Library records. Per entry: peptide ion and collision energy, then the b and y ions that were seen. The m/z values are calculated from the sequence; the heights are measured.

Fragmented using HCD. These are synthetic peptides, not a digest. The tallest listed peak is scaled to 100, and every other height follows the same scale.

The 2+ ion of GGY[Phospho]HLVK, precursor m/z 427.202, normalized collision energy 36
[115.050,9.0] b2
[147.113,95.0] y1
[246.181,28.0] y2
[248.073,2.0] b4++
[248.666,2.0] y4++
[358.080,18.0] b3
[359.265,10.0] y3
[370.181,5.0] y5++
[398.691,13.0] y6++
[495.139,100.0] b4
[496.324,8.0] y4
[608.223,56.0] b5
[707.291,8.0] b6
[739.354,2.0] y5

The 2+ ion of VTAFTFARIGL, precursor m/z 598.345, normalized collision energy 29
[132.102,2.0] y1
[189.123,6.0] y2
[201.123,43.0] b2
[272.160,13.0] b3
[302.207,3.0] y3
[389.235,3.0] y7++
[419.229,6.0] b4
[447.745,5.0] b8++
[458.309,10.0] y4
[462.769,6.0] y8++
[520.277,4.0] b5
[529.346,30.0] y5
[532.798,1.0] b10++
[548.811,2.0] y10++
[667.345,1.0] b6
[676.414,57.0] y6
[777.462,100.0] y7
[894.483,6.0] b8
[924.530,61.0] y8
[995.567,82.0] y9
[1007.567,3.0] b9
[1064.589,1.0] b10
[1096.615,17.0] y10

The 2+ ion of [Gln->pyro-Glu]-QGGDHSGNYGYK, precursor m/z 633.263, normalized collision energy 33
[147.113,100.0] y1
[169.061,2.0] b2
[310.176,56.0] y2
[341.109,3.0] b4
[367.198,52.0] y3
[368.636,4.0] b8++
[450.168,88.0] b9++
[463.212,56.0] y8++
[478.168,77.0] b5
[478.678,6.0] b10++
[520.725,6.0] y9++
[530.261,21.0] y4
[549.236,7.0] y10++
[565.200,38.0] b6
[577.747,3.0] y11++
[622.222,12.0] b7
[644.304,6.0] y5
[701.325,38.0] y6
[736.265,58.0] b8
[788.357,67.0] y7
[899.328,22.0] b9
[925.416,5.0] y8
[956.349,67.0] b10
[1119.413,18.0] b11

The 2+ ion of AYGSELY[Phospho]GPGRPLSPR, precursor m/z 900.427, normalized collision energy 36
[175.119,32.0] y1
[235.108,24.0] b2
[272.172,64.0] y2
[292.129,13.0] b3
[359.204,27.0] y3
[379.161,4.0] b4
[440.262,21.0] y8++
[468.772,53.0] y9++
[508.204,3.0] b5
[569.341,100.0] y5
[590.287,9.0] y10++
[621.288,3.0] b6
[646.829,31.0] y11++
[754.867,10.0] y13++
[783.377,34.0] y14++
[864.909,18.0] y15++
[879.516,13.0] y8
[936.537,20.0] y9
[1179.567,16.0] y10
[1231.514,19.0] b11
[1292.651,5.0] y11
[1441.651,4.0] b13

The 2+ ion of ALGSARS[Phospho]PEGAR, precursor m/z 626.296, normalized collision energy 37
[175.119,49.0] y1
[185.128,15.0] b2
[242.150,7.0] b3
[246.156,5.0] y2
[303.178,46.0] y3
[329.182,2.0] b4
[432.220,2.0] y4
[462.208,5.0] y8++
[529.273,100.0] y5
[534.235,9.0] y10++
[590.777,4.0] y11++
[723.319,7.0] b7
[949.414,4.0] b9
[1006.435,3.0] b10
[1077.472,3.0] b11

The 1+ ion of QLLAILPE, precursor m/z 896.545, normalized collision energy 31
[242.150,30.0] b2
[245.113,25.0] y2
[355.234,46.0] b3
[358.197,12.0] y3
[426.271,100.0] b4
[539.355,49.0] b5

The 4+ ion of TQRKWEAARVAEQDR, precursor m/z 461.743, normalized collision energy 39
[175.119,79.0] y1
[230.114,8.0] b2
[257.658,1.0] b4++
[290.146,7.0] y2
[350.698,9.0] b5++
[376.540,2.0] b9+++
[386.215,10.0] b3
[415.219,4.0] b6++
[418.204,25.0] y3
[433.242,2.0] b11+++
[437.230,5.0] y7++
[444.221,2.0] y11+++
[450.738,4.0] b7++
[472.749,20.0] y8++
[476.257,1.0] b12+++
[486.257,2.0] b8++
[508.268,100.0] y9++
[514.310,23.0] b4
[538.953,21.0] y13+++
[547.247,16.0] y4
[572.789,86.0] y10++
[581.640,35.0] y14+++
[618.284,28.0] y5
[649.360,3.0] b11++
[665.829,24.0] y11++
[700.389,6.0] b5
[713.881,3.0] b12++
[717.353,19.0] y6
[729.876,9.0] y12++
[829.432,1.0] b6

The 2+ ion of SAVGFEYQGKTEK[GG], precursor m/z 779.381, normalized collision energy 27
[159.076,26.0] b2
[258.145,24.0] b3
[261.156,55.0] y1
[315.166,31.0] b4
[390.198,10.0] y2
[462.235,19.0] b5
[484.246,3.0] y7++
[491.246,20.0] y3
[548.767,5.0] y8++
[584.785,1.0] b11++
[591.277,18.0] b6
[619.341,17.0] y4
[622.301,16.0] y9++
[650.812,42.0] y10++
[676.362,84.0] y5
[700.346,67.0] y11++
[735.865,6.0] y12++
[754.341,11.0] b7
[804.421,40.0] y6
[882.399,9.0] b8
[939.421,3.0] b9
[967.484,100.0] y7
[1067.516,6.0] b10
[1096.527,79.0] y8
[1168.563,11.0] b11
[1243.595,27.0] y9
[1297.606,26.0] b12
[1300.617,69.0] y10
[1399.685,6.0] y11

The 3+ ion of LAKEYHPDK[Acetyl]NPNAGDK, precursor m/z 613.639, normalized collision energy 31
[147.113,10.0] y1
[185.128,18.0] b2
[262.140,8.0] y2
[313.223,2.0] b3
[319.161,13.0] y3
[371.698,7.0] b6++
[390.198,10.0] y4
[442.266,7.0] b4
[477.738,6.0] b8++
[504.241,4.0] y5
[549.265,95.0] y10++
[562.790,2.0] b9++
[601.294,48.0] y6
[605.329,2.0] b5
[617.794,18.0] y11++
[619.812,13.0] b10++
[699.326,19.0] y12++
[715.337,15.0] y7
[725.360,5.0] b12++
[742.388,38.0] b6
[763.847,47.0] y13++
[827.895,100.0] y14++
[846.902,4.0] b15++
[863.413,66.0] y15++
[885.442,17.0] y8
[1000.469,11.0] y9
[1097.522,59.0] y10
[1234.581,4.0] y11
[1238.616,5.0] b10

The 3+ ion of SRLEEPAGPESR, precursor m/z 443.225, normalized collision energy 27
[175.119,3.0] y1
[244.140,4.0] b2
[244.627,35.0] y4++
[262.151,17.0] y2
[273.138,20.0] y5++
[308.158,6.0] b5++
[308.656,2.0] y6++
[356.685,25.0] b6++
[357.182,36.0] y7++
[357.224,3.0] b3
[391.194,16.0] y3
[392.203,10.0] b7++
[420.714,6.0] b8++
[486.267,20.0] b4
[488.246,41.0] y4
[545.268,91.0] y5
[615.310,100.0] b5
[616.305,57.0] y6
[713.358,12.0] y7
[783.400,15.0] b7
[840.421,10.0] b8

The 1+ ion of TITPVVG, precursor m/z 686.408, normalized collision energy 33
[175.108,17.6] y2
[215.139,36.5] b2
[274.176,8.1] y3
[316.187,25.7] b3
[371.229,100.0] y4
[413.239,4.1] b4
[472.277,20.3] y5
[512.308,9.5] b5
[611.376,4.1] b6

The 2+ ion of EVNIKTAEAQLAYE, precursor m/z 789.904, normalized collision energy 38
[148.060,36.0] y1
[229.118,25.0] b2
[311.124,100.0] y2
[343.161,63.0] b3
[382.161,3.0] y3
[443.237,4.0] b8++
[456.245,21.0] b4
[478.756,4.0] b9++
[495.245,2.0] y4
[542.785,3.0] b10++
[584.340,4.0] b5
[685.388,10.0] b6
[725.383,3.0] y13++
[756.425,7.0] b7
[885.468,12.0] b8
[956.505,14.0] b9
[1084.563,20.0] b10
[1197.647,2.0] b11

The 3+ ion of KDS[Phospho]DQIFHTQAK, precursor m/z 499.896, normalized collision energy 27
[147.113,43.7] y1
[218.150,16.7] y2
[244.129,14.6] b2
[292.661,27.1] y5++
[366.195,39.6] y6++
[422.737,10.4] y7++
[447.256,50.0] y4
[486.767,14.6] y8++
[544.280,12.5] y9++
[584.315,100.0] y5
[654.213,35.4] b5
[676.288,16.7] b11++
[685.293,18.8] y11++
[731.383,68.8] y6
[767.297,35.4] b6
[914.366,14.6] b7